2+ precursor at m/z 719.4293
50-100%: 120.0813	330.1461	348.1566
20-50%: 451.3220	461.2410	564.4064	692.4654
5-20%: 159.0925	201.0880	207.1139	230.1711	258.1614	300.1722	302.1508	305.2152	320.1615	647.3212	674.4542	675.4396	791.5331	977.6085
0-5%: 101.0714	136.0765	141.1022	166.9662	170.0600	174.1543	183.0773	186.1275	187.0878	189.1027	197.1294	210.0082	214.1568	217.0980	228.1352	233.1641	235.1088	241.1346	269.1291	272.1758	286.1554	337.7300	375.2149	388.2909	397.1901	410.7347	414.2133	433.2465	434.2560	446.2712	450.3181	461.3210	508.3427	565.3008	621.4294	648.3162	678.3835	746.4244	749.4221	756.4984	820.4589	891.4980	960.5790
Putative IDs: {"[Acetyl]-ASFIWVQLK[TMTpro]": "high"}
PTMs: acetylation on the N-terminus and a TMTpro tag on K9
Chemical formula: C64[13C]7H109N13[15N]2O16
Monoisotopic mass: 1436.8352 Da
Error: +6.1 ppm
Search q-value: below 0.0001
Protein's organism: Mus musculus
Precursor neutral mass: 1436.844 Da
Order not fixed by the main ion series: A1-S2
Ion assignments: 101.0714: Imm-Q, 120.0813: Imm-F, 159.0925: Imm-W, 183.0773: b2-H2O, 201.0880: b2, 207.1139: int. SF-CO, 217.0980: int. SF-H2O, 228.1352: int. VQ, 235.1088: int. SF, 258.1614: int. WV-CO, 272.1758: int. IW-CO, 286.1554: int. WV, 300.1722: int. IW, 305.2152: whole tag, 320.1615: a3, 330.1461: b3-H2O, 348.1566: b3, 414.2133: int. WVQ, 433.2465: a4, 451.3220: y1, 461.2410: b4, 564.4064: y2, 647.3212: b5, 674.4542: y3-H2O, 675.4396: y3-NH3, 692.4654: y3, 791.5331: y4, 960.5790: y5-NH3, 977.6085: y5

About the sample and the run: The analysed material came from Mus musculus. The sample: material: medial prefrontal cortex. The proteins were cleaved with trypsin. The measurements were made on Orbitrap Fusion Lumos.